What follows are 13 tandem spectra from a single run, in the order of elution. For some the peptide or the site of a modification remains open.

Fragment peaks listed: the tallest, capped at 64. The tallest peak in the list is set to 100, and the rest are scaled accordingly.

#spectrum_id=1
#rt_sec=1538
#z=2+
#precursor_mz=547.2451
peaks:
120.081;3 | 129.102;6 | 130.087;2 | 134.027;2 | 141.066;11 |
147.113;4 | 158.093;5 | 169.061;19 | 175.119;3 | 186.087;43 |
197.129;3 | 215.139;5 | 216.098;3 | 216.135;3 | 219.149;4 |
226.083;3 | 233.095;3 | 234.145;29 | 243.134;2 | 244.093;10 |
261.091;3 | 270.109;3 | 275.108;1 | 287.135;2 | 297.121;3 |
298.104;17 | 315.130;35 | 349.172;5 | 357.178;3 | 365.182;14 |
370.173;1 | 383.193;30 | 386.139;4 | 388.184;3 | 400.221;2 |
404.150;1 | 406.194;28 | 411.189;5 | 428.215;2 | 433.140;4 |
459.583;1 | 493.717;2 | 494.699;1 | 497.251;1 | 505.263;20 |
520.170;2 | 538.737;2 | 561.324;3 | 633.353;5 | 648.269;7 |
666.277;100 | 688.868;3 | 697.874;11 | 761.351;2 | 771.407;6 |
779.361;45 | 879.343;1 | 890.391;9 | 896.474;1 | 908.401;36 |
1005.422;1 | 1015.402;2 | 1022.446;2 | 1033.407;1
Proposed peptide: ANEIC[+58.0055]VGDSK
Certainty: 90%
Source protein: Granzyme C (Gzmc, P08882); Protein positions: 185-194
Fragment ions: [(129.102, "y1-H2O"), (130.087, "y1-NH3"), (147.113, "y1"), (158.093, "a2"), (169.061, "b2-NH3"), (186.087, "b2"), (215.139, "EI-CO internal"), (216.098, "NE-CO internal"), (216.135, "y2-H2O"), (226.083, "NE-H2O internal"), (233.095, "C[+58.0055]V-CO internal"), (234.145, "y2"), (243.134, "EI internal"), (244.093, "NE internal"), (261.091, "C[+58.0055]V internal"), (275.108, "IC[+58.0055] internal"), (287.135, "a3"), (297.121, "b3-H2O"), (298.104, "b3-NH3"), (315.130, "b3"), (349.172, "y3"), (357.178, "NEI internal"), (386.139, "EIC[+58.0055]-H2O internal"), (388.184, "y4-H2O"), (400.221, "a4"), (404.150, "EIC[+58.0055] internal"), (406.194, "y4"), (411.189, "b4-NH3"), (428.215, "b4"), (433.140, "C[+58.0055]VGD internal"), (505.263, "y5"), (538.737, "precursor-NH3²⁺"), (648.269, "y6-H2O"), (666.277, "y6"), (761.351, "y7-H2O"), (779.361, "y7"), (890.391, "y8-H2O"), (908.401, "y8"), (1005.422, "y9-NH3"), (1022.446, "y9")]

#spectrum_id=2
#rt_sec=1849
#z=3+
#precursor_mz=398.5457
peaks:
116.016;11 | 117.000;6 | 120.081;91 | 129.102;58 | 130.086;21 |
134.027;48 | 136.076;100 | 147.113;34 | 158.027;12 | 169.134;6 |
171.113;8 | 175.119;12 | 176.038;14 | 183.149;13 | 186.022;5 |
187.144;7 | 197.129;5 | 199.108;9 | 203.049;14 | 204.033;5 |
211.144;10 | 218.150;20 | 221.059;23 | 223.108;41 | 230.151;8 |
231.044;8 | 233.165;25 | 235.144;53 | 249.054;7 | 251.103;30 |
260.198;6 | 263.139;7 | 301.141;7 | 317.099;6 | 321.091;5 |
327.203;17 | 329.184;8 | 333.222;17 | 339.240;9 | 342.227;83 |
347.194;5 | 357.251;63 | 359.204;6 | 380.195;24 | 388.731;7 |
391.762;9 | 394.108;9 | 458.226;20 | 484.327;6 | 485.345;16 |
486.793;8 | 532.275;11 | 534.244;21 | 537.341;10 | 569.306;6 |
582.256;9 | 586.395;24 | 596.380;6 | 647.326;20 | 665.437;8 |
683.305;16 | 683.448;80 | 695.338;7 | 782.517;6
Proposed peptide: C[+58.0055]SYVPTKPIK
Certainty: 90%
Source protein: Filamin-C (Flnc, Q8VHX6); Protein positions: 729-738
Fragment ions: [(129.102, "y1-H2O"), (130.086, "y1-NH3"), (134.027, "a1"), (136.076, "immonium Y"), (147.113, "y1"), (169.134, "VP-CO internal"), (171.113, "PT-CO internal"), (183.149, "PI-CO internal"), (197.129, "VP internal"), (199.108, "PT internal"), (211.144, "PI internal"), (221.059, "a2"), (223.108, "SY-CO internal"), (230.151, "TK internal"), (231.044, "b2-H2O"), (235.144, "YV-CO internal"), (249.054, "b2"), (251.103, "SY internal"), (260.198, "y2"), (263.139, "YV internal"), (327.203, "PTK internal"), (333.222, "y6-H2O²⁺"), (339.240, "y3-H2O"), (342.227, "y6²⁺"), (357.251, "y3"), (391.762, "y7²⁺"), (394.108, "b3-H2O"), (485.345, "y4"), (537.341, "PTKPI internal"), (586.395, "y5"), (665.437, "y6-H2O"), (683.448, "y6"), (782.517, "y7")]

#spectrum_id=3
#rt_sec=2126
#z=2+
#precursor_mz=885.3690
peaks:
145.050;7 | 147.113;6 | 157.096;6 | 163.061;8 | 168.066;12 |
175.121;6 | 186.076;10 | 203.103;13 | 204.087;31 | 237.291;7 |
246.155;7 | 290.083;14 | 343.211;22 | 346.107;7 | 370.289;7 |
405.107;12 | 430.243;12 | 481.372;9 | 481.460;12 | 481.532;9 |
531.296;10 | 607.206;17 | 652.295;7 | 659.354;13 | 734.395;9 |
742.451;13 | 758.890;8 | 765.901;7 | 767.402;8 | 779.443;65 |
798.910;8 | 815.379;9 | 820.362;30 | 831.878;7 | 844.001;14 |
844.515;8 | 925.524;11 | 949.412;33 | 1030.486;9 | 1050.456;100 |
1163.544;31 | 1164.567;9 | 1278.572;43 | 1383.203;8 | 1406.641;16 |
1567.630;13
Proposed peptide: TTC[+58.0055]QDITEC[+58.0055]QTSPAR
Certainty: 90%
Source protein: Fibulin-2 (Fbln2, P37889); Protein positions: 1108-1122
Fragment ions: [(175.121, "y1"), (203.103, "b2"), (246.155, "y2"), (290.083, "C[+58.0055]Q internal"), (343.211, "y3"), (346.107, "b3-H2O"), (405.107, "C[+58.0055]QD internal"), (430.243, "y4"), (531.296, "y5"), (607.206, "b5"), (659.354, "y6"), (820.362, "y7"), (949.412, "y8"), (1050.456, "y9"), (1163.544, "y10"), (1164.567, "y10 iso1"), (1278.572, "y11"), (1406.641, "y12"), (1567.630, "y13")]

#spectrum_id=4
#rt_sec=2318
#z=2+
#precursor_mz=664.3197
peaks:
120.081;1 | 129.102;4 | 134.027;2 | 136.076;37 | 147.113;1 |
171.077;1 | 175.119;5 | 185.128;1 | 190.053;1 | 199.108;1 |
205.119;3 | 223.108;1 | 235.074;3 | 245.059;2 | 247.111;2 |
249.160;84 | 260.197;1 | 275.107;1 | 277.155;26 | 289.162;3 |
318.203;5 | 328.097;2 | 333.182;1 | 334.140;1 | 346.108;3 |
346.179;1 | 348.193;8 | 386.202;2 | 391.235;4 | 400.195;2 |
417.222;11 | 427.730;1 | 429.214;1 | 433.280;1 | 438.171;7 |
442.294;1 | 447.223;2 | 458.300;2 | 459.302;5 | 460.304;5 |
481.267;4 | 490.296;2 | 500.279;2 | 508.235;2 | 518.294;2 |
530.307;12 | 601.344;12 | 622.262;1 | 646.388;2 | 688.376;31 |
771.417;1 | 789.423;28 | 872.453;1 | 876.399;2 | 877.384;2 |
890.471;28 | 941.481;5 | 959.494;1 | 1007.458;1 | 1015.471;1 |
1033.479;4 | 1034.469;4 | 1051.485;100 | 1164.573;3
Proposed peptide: YIC[+58.0055]TTSAIQNR
Certainty: 90%
Source protein: ATP-citrate synthase (Acly, Q91V92); Protein positions: 18-28
Fragment ions: [(136.076, "immonium Y"), (175.119, "y1"), (185.128, "AI internal"), (247.111, "IC[+58.0055]-CO internal"), (249.160, "a2"), (275.107, "IC[+58.0055] internal"), (277.155, "b2"), (289.162, "y2"), (400.195, "y3-NH3"), (417.222, "y3"), (438.171, "b3"), (530.307, "y4"), (601.344, "y5"), (622.262, "b5-H2O"), (688.376, "y6"), (771.417, "y7-H2O"), (789.423, "y7"), (872.453, "y8-H2O"), (890.471, "y8"), (1033.479, "y9-H2O"), (1034.469, "y9-NH3"), (1051.485, "y9"), (1164.573, "y10")]

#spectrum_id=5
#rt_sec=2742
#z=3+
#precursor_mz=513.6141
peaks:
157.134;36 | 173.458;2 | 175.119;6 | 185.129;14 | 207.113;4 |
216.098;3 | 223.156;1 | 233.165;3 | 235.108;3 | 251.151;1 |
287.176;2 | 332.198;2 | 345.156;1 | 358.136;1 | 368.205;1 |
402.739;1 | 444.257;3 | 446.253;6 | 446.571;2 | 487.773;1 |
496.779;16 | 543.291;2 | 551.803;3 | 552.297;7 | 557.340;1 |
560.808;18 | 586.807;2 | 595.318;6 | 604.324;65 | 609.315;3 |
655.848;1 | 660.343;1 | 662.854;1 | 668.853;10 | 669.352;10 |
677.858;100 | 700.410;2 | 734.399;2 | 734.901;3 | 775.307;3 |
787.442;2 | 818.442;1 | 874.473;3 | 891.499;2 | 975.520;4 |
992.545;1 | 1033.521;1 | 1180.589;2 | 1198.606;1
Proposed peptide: ALFSQTSSSVSLRR
Certainty: 99%
PTMs: none; Precursor mass error: -0.5 ppm
Fragment ions: [(157.134, "a2"), (175.119, "y1"), (185.129, "b2"), (207.113, "FS-CO internal"), (216.098, "SQ internal"), (235.108, "FS internal"), (332.198, "b3"), (402.739, "y7²⁺"), (446.253, "y8²⁺"), (487.773, "y9-H2O²⁺"), (496.779, "y9²⁺"), (551.803, "y10-H2O²⁺"), (552.297, "y10-NH3²⁺"), (560.808, "y10²⁺"), (595.318, "y11-H2O²⁺"), (604.324, "y11²⁺"), (668.853, "y12-H2O²⁺"), (669.352, "y12-H2O²⁺ iso1"), (677.858, "y12²⁺"), (700.410, "y6-NH3"), (734.399, "y13²⁺"), (734.901, "y13²⁺ iso1"), (787.442, "y7-NH3"), (874.473, "y8-NH3"), (891.499, "y8"), (975.520, "y9-NH3"), (992.545, "y9")]

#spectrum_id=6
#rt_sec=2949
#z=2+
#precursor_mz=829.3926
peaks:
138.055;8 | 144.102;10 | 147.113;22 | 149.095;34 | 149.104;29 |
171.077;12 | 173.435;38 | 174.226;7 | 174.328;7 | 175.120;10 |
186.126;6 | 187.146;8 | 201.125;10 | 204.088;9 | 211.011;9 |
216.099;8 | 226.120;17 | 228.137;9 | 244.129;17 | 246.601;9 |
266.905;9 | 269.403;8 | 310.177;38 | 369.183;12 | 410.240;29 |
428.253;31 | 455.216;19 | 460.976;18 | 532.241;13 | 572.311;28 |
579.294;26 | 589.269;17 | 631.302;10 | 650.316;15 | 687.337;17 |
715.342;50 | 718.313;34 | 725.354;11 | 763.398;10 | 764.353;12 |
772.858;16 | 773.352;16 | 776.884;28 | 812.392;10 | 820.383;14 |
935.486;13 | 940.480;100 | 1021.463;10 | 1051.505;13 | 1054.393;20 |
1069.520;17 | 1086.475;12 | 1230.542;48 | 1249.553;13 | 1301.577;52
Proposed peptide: LDKAC[+58.0055]EPGVDYVYK
Certainty: 90%
Fragment ions: [(147.113, "y1"), (201.125, "a2"), (244.129, "DK internal"), (310.177, "y2"), (369.183, "PGVD internal"), (410.240, "b4-H2O"), (428.253, "b4"), (532.241, "PGVDY internal"), (572.311, "y4"), (589.269, "b5"), (687.337, "y5"), (715.342, "y12²⁺"), (718.313, "b6"), (764.353, "y13-NH3²⁺"), (772.858, "y13²⁺"), (773.352, "y13²⁺ iso1"), (820.383, "precursor-H2O²⁺"), (940.480, "y8"), (1051.505, "y9-H2O"), (1069.520, "y9"), (1086.475, "b10"), (1230.542, "y10"), (1249.553, "b11"), (1301.577, "y11")]

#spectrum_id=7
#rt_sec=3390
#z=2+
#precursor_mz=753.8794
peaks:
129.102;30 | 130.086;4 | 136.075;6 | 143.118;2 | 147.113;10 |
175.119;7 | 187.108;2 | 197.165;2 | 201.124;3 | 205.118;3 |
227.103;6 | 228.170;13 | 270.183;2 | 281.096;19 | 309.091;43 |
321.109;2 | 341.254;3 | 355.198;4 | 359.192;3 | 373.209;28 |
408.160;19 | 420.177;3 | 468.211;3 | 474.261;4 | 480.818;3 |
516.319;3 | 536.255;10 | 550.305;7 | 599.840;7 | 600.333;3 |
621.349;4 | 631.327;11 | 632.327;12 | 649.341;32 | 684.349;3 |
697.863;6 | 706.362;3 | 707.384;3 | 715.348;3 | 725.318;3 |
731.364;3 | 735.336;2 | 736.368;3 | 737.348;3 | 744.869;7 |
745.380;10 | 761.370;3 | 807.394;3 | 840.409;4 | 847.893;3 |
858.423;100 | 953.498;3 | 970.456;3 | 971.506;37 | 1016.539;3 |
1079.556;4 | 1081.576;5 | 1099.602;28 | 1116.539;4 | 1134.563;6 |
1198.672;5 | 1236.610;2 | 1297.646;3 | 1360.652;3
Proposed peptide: C[+58.0055]FVKLPEGTTPEK
Certainty: 90%
Source protein: Serotransferrin (Tf, Q921I1); Protein positions: 655-667
Fragment ions: [(129.102, "y1-H2O"), (130.086, "y1-NH3"), (147.113, "y1"), (227.103, "PE internal"), (228.170, "VK internal"), (281.096, "a2"), (309.091, "b2"), (341.254, "VKL internal"), (355.198, "y3-H2O"), (373.209, "y3"), (408.160, "b3"), (474.261, "y4"), (536.255, "b4"), (550.305, "y10²⁺"), (599.840, "y11²⁺"), (600.333, "y11²⁺ iso1"), (621.349, "a5"), (631.327, "b5-H2O"), (632.327, "y6"), (649.341, "b5"), (744.869, "precursor-H2O²⁺"), (745.380, "precursor-H2O²⁺ iso1"), (761.370, "y7"), (840.409, "y8-H2O"), (858.423, "y8"), (953.498, "y9-H2O"), (971.506, "y9"), (1099.602, "y10"), (1116.539, "b10-H2O"), (1134.563, "b10"), (1198.672, "y11"), (1360.652, "b12")]

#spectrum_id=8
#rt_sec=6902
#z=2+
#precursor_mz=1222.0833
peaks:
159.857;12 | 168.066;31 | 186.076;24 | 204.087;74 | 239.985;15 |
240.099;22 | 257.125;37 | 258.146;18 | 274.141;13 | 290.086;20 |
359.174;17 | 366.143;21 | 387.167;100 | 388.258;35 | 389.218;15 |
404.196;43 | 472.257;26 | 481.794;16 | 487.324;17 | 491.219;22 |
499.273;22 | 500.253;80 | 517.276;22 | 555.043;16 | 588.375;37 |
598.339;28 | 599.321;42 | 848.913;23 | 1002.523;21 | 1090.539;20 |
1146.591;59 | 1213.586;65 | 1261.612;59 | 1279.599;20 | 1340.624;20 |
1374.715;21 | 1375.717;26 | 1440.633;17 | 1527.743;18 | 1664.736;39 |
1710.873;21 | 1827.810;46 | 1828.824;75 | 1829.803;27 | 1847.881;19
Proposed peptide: QQFLVYC[+58.0055]EIDGSGNGWTVLQK
Certainty: 90%
Source protein: Fibrinogen gamma chain (Fgg, Q8VCM7); Protein positions: 201-221
Fragment ions: [(240.099, "b2-NH3"), (257.125, "b2"), (258.146, "y2-NH3"), (387.167, "b3-NH3"), (388.258, "y3"), (389.218, "QFL internal"), (404.196, "b3"), (487.324, "y4"), (499.273, "b4-H2O"), (500.253, "b4-NH3"), (517.276, "b4"), (588.375, "y5"), (598.339, "b5-H2O"), (599.321, "b5-NH3"), (1002.523, "y9"), (1146.591, "y11"), (1213.586, "precursor-NH3²⁺"), (1261.612, "y12"), (1279.599, "b10-H2O"), (1374.715, "y13"), (1375.717, "y13 iso1"), (1664.736, "y15"), (1827.810, "y16"), (1828.824, "y16 iso1"), (1829.803, "y16 iso2")]

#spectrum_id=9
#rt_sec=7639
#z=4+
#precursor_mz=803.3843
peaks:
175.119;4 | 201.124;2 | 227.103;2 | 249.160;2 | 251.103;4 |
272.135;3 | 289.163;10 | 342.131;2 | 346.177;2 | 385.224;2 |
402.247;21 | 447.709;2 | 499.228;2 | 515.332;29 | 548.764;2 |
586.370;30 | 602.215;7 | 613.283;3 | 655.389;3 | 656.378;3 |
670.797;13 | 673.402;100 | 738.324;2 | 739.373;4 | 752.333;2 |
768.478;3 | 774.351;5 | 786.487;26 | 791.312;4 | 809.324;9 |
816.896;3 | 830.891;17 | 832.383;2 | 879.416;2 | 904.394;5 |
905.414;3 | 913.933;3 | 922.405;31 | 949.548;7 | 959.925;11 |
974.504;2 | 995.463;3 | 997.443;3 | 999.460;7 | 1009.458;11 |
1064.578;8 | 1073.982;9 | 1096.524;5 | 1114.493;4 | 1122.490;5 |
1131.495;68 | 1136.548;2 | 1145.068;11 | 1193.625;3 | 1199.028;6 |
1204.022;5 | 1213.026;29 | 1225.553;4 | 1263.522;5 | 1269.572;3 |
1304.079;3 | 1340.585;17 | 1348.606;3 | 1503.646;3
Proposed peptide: VGTKC[+58.0055]C[+58.0055]TLPEDQRLPC[+58.0055]VEDYLSAILNR
Certainty: 90%
Source protein: Albumin (Alb, P07724); Protein positions: 457-483
Fragment ions: [(175.119, "y1"), (201.124, "LS internal"), (227.103, "PE internal"), (272.135, "y2-NH3"), (289.163, "y2"), (342.131, "PED internal"), (385.224, "y3-NH3"), (402.247, "y3"), (515.332, "y4"), (586.370, "y5"), (602.215, "PC[+58.0055]VED internal"), (655.389, "y6-H2O"), (656.378, "y6-NH3"), (673.402, "y6"), (739.373, "PEDQRL internal"), (768.478, "y7-H2O"), (774.351, "b13²⁺"), (786.487, "y7"), (791.312, "b7-H2O"), (809.324, "b7"), (830.891, "b14²⁺"), (879.416, "b15²⁺"), (904.394, "b8-H2O"), (922.405, "b8"), (949.548, "y8"), (959.925, "b16²⁺"), (974.504, "y16²⁺"), (1009.458, "b17²⁺"), (1064.578, "y9"), (1073.982, "b18²⁺"), (1122.490, "b19-H2O²⁺"), (1131.495, "b19²⁺"), (1136.548, "y19-NH3²⁺"), (1145.068, "y19²⁺"), (1193.625, "y10"), (1204.022, "b20-H2O²⁺"), (1213.026, "b20²⁺"), (1263.522, "b11"), (1269.572, "b21²⁺"), (1304.079, "b22-H2O²⁺"), (1348.606, "b23²⁺")]

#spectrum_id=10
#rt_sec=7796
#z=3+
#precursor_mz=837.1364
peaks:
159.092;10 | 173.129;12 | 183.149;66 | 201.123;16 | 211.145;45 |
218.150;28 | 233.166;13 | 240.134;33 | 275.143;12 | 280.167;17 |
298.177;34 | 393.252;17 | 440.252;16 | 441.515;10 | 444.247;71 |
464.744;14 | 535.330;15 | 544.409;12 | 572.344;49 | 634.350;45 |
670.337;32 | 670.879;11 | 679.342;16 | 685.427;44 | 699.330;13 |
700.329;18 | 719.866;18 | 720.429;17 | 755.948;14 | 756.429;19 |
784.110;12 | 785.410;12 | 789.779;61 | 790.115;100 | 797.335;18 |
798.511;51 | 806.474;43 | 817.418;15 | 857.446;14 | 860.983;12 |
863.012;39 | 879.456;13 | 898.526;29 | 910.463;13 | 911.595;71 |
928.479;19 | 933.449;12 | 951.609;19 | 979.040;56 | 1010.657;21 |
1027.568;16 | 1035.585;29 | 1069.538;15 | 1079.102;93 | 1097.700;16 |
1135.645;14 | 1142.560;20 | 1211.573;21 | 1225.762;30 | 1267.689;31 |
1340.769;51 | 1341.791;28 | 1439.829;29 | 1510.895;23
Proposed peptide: AAPLSLC[+58.0055]ALTAVDQSVLLLKPEAK
Certainty: 90%
Source protein: Pregnancy zone protein (Pzp, Q61838); Protein positions: 588-611
Fragment ions: [(183.149, "PL-CO internal"), (201.123, "y2-NH3"), (211.145, "PL internal"), (218.150, "y2"), (240.134, "b3"), (280.167, "PLS-H2O internal"), (298.177, "PLS internal"), (440.252, "b5"), (444.247, "y4"), (535.330, "b6-H2O"), (572.344, "y5"), (685.427, "y6"), (720.429, "y13²⁺"), (755.948, "y14²⁺"), (789.779, "y22³⁺"), (790.115, "y22³⁺ iso1"), (798.511, "y7"), (806.474, "y15²⁺"), (863.012, "y16²⁺"), (898.526, "y17²⁺"), (911.595, "y8"), (979.040, "y18²⁺"), (1010.657, "y9"), (1035.585, "y19²⁺"), (1079.102, "y20²⁺"), (1097.700, "y10"), (1135.645, "y21²⁺"), (1225.762, "y11"), (1340.769, "y12"), (1341.791, "y12 iso1"), (1439.829, "y13"), (1510.895, "y14")]

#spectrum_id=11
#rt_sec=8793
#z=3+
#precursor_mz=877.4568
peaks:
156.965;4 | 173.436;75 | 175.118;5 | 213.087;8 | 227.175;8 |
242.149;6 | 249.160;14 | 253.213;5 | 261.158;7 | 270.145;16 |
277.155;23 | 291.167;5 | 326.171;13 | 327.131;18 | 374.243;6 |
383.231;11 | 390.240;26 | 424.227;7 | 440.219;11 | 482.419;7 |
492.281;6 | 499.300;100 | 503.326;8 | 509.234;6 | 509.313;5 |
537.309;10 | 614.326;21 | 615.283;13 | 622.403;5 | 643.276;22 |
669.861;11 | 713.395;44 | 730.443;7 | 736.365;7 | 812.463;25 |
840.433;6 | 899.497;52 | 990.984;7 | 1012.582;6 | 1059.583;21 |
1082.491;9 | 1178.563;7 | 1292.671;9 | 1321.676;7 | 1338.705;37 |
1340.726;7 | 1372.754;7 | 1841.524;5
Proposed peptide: LYILFPLDC[+58.0055]GVPDNLSVVDPNIR
Certainty: 90%
Source protein: Stimulator of interferon genes protein (Sting1, Q3TBT3); Protein positions: 197-219
Fragment ions: [(175.118, "y1"), (213.087, "PD internal"), (227.175, "IL internal"), (249.160, "a2"), (261.158, "LF internal"), (277.155, "b2"), (326.171, "PLD internal"), (327.131, "PDN internal"), (374.243, "ILF internal"), (390.240, "b3"), (440.219, "PDNL internal"), (499.300, "y4"), (503.326, "b4"), (537.309, "YILF internal"), (614.326, "y5"), (643.276, "PLDC[+58.0055]GV internal"), (669.861, "y12²⁺"), (713.395, "y6"), (812.463, "y7"), (899.497, "y8"), (990.984, "y18²⁺"), (1012.582, "y9"), (1292.671, "b11"), (1321.676, "y12-NH3"), (1338.705, "y12")]

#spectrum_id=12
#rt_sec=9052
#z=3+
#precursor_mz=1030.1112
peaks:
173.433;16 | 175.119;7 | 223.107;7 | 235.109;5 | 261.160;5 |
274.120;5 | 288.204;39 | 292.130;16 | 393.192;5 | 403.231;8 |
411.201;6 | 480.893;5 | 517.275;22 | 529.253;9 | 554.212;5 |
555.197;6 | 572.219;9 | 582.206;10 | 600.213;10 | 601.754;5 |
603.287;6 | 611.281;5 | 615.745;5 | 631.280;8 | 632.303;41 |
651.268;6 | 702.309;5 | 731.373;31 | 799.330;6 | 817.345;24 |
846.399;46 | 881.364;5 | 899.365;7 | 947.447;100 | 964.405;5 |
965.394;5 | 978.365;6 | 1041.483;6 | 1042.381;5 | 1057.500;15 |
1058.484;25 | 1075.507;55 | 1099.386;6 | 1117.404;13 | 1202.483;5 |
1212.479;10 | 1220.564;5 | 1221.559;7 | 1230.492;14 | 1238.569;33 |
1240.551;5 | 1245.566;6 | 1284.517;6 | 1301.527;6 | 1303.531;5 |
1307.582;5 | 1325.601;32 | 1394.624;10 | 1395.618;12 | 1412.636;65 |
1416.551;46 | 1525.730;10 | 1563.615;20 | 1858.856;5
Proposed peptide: FGSFC[+58.0055]PTTC[+58.0055]GIADFLSSYQTDVDNDLR
Certainty: 90%
Source protein: Fibrinogen gamma chain (Fgg, Q8VCM7); Protein positions: 40-66
Fragment ions: [(175.119, "y1"), (235.109, "SF internal"), (261.160, "FL internal"), (274.120, "b3-H2O"), (288.204, "y2"), (292.130, "b3"), (403.231, "y3"), (517.275, "y4"), (529.253, "y9-H2O²⁺"), (572.219, "a5"), (582.206, "b5-H2O"), (600.213, "b5"), (611.281, "y10-NH3²⁺"), (631.280, "PTTC[+58.0055]GI internal"), (632.303, "y5"), (731.373, "y6"), (846.399, "y7"), (899.365, "b8"), (947.447, "y8"), (1057.500, "y9-H2O"), (1058.484, "y9-NH3"), (1075.507, "y9"), (1099.386, "b10-H2O"), (1117.404, "b10"), (1202.483, "a11"), (1212.479, "b11-H2O"), (1220.564, "y10-H2O"), (1221.559, "y10-H2O iso1"), (1230.492, "b11"), (1238.569, "y10"), (1301.527, "b12"), (1307.582, "y11-H2O"), (1325.601, "y11"), (1394.624, "y12-H2O"), (1395.618, "y12-NH3"), (1412.636, "y12"), (1416.551, "b13"), (1525.730, "y13"), (1563.615, "b14"), (1858.856, "y16")]

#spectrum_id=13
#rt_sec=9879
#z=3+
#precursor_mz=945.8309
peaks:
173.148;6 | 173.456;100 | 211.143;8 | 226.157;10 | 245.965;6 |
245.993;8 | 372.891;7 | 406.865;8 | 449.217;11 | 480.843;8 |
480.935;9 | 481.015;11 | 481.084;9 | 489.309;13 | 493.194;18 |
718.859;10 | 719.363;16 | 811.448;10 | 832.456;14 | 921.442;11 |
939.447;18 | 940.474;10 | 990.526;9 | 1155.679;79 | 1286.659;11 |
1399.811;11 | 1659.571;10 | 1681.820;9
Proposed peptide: C[+58.0055]GPKPPPGFPGLETMLPLLLTAVSEGR
Certainty: 60%
Fragment ions: [(718.859, "b14²⁺"), (719.363, "y7"), (832.456, "y8"), (921.442, "b9-H2O"), (939.447, "b9"), (1155.679, "y11"), (1399.811, "y13")]

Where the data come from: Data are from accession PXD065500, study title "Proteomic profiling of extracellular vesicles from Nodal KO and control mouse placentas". Taxon: Mus musculus. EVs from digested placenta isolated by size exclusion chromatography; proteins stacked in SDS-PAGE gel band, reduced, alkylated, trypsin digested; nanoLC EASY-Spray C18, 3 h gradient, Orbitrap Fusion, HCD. Sample details: material: placental extracellular vesicles; time: embryonic day 10.5; extract: size exclusion chromatography EVs, gel band. Digestion enzyme: trypsin. Source instrument: Orbitrap Fusion.